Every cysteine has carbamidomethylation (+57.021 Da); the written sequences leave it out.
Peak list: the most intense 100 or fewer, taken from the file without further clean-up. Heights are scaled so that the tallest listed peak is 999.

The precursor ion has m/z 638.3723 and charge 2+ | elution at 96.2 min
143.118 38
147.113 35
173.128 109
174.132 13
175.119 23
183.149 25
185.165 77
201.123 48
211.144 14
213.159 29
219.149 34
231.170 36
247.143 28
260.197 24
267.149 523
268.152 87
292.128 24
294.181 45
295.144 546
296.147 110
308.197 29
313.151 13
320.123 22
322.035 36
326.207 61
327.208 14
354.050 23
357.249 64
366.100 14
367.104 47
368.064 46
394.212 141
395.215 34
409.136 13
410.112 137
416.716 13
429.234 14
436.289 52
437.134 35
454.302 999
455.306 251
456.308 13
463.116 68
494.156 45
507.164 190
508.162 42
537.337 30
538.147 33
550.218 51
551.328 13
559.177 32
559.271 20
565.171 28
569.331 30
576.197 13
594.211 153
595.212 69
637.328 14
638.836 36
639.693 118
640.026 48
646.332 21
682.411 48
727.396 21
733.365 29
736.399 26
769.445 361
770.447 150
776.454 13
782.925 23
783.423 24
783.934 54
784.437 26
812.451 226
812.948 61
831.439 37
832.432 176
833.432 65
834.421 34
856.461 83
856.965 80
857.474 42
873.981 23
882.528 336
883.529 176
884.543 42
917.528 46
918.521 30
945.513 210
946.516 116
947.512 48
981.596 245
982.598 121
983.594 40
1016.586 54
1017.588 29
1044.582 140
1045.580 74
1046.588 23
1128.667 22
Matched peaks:
147.113 y1 +K
260.197 y2 +I
357.249 y3 +P
454.302 y4 +P
569.331 y5 +D
682.411 y6 +L
769.445 y7 +S
882.528 y8 +I
981.596 y9 +V
1128.667 y10 +F
295.144 b2 +FF
394.212 b3 +V
436.289 y4-H2O
267.149 a2
173.128 IS-CO internal
183.149 PI-CO internal
185.165 VI-CO internal
201.123 IS internal
211.144 PI internal
213.159 VI internal
219.149 FV-CO internal
247.143 FV internal
308.197 PPI internal
429.234 ISLD internal
174.132 IS-CO internal isotope
268.152 a2 isotope
296.147 b2 isotope
395.215 b3 isotope
455.306 y4 isotope
456.308 y4 2nd isotope
770.447 y7 isotope
883.529 y8 isotope
982.598 y9 isotope
983.594 y9 2nd isotope
Possible sequences:
1. FFVISLDPPIK (prob. 0.99)
Calculated mass: 1274.7275 Da
Share of listed intensity explained: 58%
Organism: Homo sapiens
Measured neutral mass: 1274.730 Da
Residues whose order the peaks leave open: none

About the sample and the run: Organism: Homo sapiens. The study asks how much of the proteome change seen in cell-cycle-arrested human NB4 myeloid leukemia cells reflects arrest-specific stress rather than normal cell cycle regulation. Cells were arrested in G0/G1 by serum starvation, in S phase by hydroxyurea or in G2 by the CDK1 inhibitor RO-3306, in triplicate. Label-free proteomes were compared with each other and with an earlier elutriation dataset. Conditions of this sample: strain: NB4; material: cells; medium: RPMI-1640; method: label-free nanoLC-MS/MS, Q Exactive, Top10 HCD. The fragments were produced by HCD.